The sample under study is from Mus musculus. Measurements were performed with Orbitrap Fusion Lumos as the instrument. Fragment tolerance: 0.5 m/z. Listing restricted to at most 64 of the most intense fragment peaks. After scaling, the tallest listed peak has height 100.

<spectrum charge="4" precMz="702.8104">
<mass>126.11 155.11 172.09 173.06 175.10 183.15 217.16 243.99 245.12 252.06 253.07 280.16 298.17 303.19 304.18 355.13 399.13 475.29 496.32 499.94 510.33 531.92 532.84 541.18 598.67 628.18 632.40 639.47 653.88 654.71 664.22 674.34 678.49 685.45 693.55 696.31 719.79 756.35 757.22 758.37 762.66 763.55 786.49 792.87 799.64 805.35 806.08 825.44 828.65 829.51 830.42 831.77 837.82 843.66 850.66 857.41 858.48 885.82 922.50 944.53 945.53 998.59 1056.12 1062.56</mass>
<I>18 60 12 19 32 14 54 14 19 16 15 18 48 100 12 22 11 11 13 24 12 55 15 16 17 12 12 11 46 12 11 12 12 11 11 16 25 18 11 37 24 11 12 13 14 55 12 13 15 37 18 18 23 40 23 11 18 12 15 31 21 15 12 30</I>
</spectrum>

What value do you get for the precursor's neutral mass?
Mass (neutral) 2807.212 Da, computed as (m/z − 1.00728) × 4.

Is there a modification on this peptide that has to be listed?
Yes. Modification list: phosphorylation on S1.

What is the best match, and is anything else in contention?
S(+79.97)LDGAEFSRPASVSENHDAGPEGDKR [85%]; or SLDGAEFS(+79.97)RPASVSENHDAGPEGDKR [5%]

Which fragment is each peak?
175.10 [y1]; 183.15 [b2-H3PO4]; 298.17 [b3-H3PO4]; 303.19 [y2]; 355.13 [b4-H3PO4]; 475.29 [y4]; 756.35 [y14++ or y21-H2O+++]; 758.37 [y7]; 762.66 [y21+++]; 799.64 [y15++]; 805.35 [y23+++]; 829.51 [y8]; 830.42 [y8 13C]; 843.66 [y24+++]; 944.53 [y9]; 945.53 [y9 13C]